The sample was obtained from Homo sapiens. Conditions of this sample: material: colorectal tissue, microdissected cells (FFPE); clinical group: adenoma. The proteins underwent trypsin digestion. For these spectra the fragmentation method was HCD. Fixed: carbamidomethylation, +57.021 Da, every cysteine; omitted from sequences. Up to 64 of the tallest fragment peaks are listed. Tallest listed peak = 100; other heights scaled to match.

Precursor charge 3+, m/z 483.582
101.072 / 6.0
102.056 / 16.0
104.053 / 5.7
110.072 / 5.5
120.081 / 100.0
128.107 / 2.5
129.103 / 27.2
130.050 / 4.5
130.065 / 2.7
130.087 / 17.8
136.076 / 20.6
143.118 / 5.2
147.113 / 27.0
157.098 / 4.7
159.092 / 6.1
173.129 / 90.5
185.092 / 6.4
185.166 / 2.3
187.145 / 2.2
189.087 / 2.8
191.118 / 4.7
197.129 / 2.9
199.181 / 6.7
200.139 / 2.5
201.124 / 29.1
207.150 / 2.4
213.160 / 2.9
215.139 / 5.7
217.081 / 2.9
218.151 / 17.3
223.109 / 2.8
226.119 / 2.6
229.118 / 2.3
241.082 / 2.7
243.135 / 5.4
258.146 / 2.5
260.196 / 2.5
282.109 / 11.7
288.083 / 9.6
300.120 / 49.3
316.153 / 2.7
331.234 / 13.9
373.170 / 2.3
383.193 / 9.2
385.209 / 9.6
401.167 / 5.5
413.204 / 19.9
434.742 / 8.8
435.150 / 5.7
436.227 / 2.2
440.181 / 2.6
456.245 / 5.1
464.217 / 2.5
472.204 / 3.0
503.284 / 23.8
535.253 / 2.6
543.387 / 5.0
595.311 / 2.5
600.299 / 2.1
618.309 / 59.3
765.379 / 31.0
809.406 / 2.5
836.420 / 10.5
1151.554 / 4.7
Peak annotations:
147.113 → y1 +K
218.151 → y2 +A
331.234 → y3 +L
503.284 → y5 +GD
618.309 → y6 +N[Deamidated]
765.379 → y7 +F
383.193 → y7 2+
836.420 → y8 +A
1151.554 → y11 +SDL
201.124 → b2 +SL
385.209 → b4 +PS
129.103 → y1-H2O
130.087 → y1-NH3
200.139 → y2-H2O
600.299 → y6-H2O
595.311 → b6-H2O
173.129 → a2
157.098 → int. PS-CO
185.092 → int. PS
229.118 → int. DL
282.109 → int. PSD-H2O
288.083 → int. N[Deamidated]GD
300.120 → int. PSD
316.153 → int. SDL
401.167 → int. N[Deamidated]GDL
413.204 → int. LPSD
435.150 → int. FN[Deamidated]GD
120.081 → Imm-F
Putative IDs: {"SLPSDLAFN[Deamidated]GDLAK": "99%"}
Mods: deamidation on N9; Calculated monoisotopic mass: 1447.7195 Da; Source protein: 182 kDa tankyrase-1-binding protein (TNKS1BP1, Q9C0C2); Species: Homo sapiens; Precursor neutral mass: 1447.724 Da; Residues the ladder does not order: S1-L2, D5-L6, G10-D11